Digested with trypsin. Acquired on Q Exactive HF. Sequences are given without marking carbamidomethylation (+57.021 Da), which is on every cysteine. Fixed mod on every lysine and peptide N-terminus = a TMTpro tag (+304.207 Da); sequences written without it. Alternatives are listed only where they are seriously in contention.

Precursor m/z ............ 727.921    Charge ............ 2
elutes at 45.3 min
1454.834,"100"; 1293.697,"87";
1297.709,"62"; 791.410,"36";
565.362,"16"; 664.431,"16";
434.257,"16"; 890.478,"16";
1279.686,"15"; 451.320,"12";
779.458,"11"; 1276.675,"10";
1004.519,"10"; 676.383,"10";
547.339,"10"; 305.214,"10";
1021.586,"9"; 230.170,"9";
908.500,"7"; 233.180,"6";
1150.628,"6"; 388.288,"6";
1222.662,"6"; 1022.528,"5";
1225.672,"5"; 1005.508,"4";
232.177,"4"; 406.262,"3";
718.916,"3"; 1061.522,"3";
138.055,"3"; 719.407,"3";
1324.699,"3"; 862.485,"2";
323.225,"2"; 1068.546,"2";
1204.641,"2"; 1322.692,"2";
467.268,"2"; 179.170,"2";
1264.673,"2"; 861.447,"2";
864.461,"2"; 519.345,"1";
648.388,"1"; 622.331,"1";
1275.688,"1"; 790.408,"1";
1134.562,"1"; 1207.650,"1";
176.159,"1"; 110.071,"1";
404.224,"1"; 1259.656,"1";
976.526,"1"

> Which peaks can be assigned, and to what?
ion	m/z
tag ion	305.214
a1	406.262
b1	434.257
y1	451.320
a2	519.345
b2	547.339
y2	565.362
a3	648.388
y3	664.431
b3	676.383
prec-H2O++	718.916
prec-NH3++	719.407
y4	779.458
b4	791.410
a5	862.485
b5	890.478
y5	908.500
a6	976.526
b6	1004.519
y6	1021.586
prec	1454.834

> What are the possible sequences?
#1 ELEDVNK 99%

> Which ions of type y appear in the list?
y1, y2, y3, y4, y5 and y6.

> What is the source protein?
3',5'-cyclic-AMP phosphodiesterase 4D (Pde4d, P14270), residues 392 to 398.